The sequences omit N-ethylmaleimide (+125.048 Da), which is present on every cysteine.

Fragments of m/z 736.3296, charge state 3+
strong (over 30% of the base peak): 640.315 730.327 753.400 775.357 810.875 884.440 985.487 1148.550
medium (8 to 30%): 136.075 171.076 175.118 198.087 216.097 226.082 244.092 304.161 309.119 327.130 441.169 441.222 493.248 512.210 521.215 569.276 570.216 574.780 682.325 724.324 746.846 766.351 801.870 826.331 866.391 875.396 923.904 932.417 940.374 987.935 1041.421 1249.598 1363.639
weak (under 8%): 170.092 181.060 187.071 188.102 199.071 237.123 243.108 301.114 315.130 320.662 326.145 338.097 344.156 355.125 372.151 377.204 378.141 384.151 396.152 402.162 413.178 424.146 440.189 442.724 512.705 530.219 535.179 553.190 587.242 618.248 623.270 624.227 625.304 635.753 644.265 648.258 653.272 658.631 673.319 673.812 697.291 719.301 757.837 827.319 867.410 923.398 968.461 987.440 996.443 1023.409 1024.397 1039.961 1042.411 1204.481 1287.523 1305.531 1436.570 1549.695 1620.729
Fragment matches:
ion	m/z
imm Y	136.075
y1	175.118
GE internal	187.071
a2	188.102
b2-H2O	198.087
b2-NH3	199.071
b2	216.097
NE-H2O internal	226.082
QN internal	243.108
NE internal	244.092
GEN internal	301.114
y2	304.161
NEA internal	315.130
y5^2+	320.662
b3-H2O	326.145
b3-NH3	327.130
b3	344.156
QNE internal	372.151
y6^2+	377.204
GENT internal	402.162
b4-H2O	440.189
b4-NH3	441.169
y3	441.222
y7^2+	442.724
y8^2+	493.248
y4	569.276
b5-NH3	570.216
y9^2+	574.780
b5	587.242
y10^2+	625.304
y5	640.315
y11-H2O^2+	673.319
y11-NH3^2+	673.812
y11^2+	682.325
b7-H2O	697.291
precursor-H2O^3+	730.327
y12^2+	746.846
y6	753.400
y13-H2O^2+	766.351
y13^2+	775.357
y14-H2O^2+	801.870
y14^2+	810.875
b8-H2O	826.331
b8-NH3	827.319
y15-H2O^2+	866.391
y7-NH3	867.410
y15^2+	875.396
y7	884.440
y16-NH3^2+	923.904
y16^2+	932.417
b9-H2O	940.374
y8-NH3	968.461
y8	985.487
y17-H2O^2+	987.440
y17-NH3^2+	987.935
y17^2+	996.443
y18^2+	1039.961
b10-H2O	1041.421
b10-NH3	1042.411
y9	1148.550
b11-H2O	1204.481
y10	1249.598
b12-H2O	1305.531
y11	1363.639
b13-H2O	1436.570
y13	1549.695
y14	1620.729
Match: QSQNEAGENTYTMLAQHER
Match confidence: 0.99
Elemental formula: C89H139N29O35S | Explained intensity: 84% | Bond coverage: 18 of 18 | Neutral mass: 2205.967 Da

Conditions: Species listed for the study: Yarrowia lipolytica and Rhodotorula toruloides. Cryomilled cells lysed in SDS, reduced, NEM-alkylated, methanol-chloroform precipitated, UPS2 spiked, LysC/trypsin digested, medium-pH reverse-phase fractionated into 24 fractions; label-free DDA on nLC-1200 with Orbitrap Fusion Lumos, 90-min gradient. The sample: strain: IFO0880; material: cells; method: label-free data-dependent acquisition, Orbitrap Fusion Lumos. The enzyme used for digestion was trypsin. Fragmentation = HCD.